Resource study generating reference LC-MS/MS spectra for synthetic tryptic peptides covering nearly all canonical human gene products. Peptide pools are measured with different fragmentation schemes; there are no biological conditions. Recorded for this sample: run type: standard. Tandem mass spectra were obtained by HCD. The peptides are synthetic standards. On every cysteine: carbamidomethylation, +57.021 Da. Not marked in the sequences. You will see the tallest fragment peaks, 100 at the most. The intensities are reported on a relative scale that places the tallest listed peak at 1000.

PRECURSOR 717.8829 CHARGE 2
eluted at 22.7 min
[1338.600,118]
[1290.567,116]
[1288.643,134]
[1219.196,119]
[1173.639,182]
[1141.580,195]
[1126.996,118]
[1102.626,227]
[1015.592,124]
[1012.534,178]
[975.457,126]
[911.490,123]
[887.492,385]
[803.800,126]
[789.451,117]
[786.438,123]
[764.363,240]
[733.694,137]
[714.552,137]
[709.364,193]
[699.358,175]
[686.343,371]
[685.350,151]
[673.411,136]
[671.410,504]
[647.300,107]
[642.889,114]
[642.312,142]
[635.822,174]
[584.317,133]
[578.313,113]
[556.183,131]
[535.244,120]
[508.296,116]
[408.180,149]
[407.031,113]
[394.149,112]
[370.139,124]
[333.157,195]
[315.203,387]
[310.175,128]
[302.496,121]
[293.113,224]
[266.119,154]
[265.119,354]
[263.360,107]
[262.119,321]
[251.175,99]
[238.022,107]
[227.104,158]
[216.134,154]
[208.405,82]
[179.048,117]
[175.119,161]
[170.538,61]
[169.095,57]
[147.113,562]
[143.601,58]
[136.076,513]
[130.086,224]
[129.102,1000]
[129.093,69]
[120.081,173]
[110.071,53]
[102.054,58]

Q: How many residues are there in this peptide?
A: Residue count: 14.

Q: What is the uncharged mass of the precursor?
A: 1433.751 Da = 2 × (m/z − 1.00728).

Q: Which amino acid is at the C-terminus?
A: Residue: lysine (K).

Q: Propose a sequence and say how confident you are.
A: FNASKTDPVTGAVK (0.99)

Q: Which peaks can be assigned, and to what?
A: y1-H2O at 129.102; y1 at 147.113; y7 at 671.410; y9 at 887.492; b2 at 262.119; b7 at 764.363; y11 at 1102.626; y1-NH3 at 130.086; b3 at 333.157; precursor-NH3++ at 709.364; y12 at 1173.639; b13-H2O++ at 635.822; F immonium at 120.081; b13 at 1288.643; y10 at 1015.592; y8 at 786.438; y10++ at 508.296; y12-H2O++ at 578.313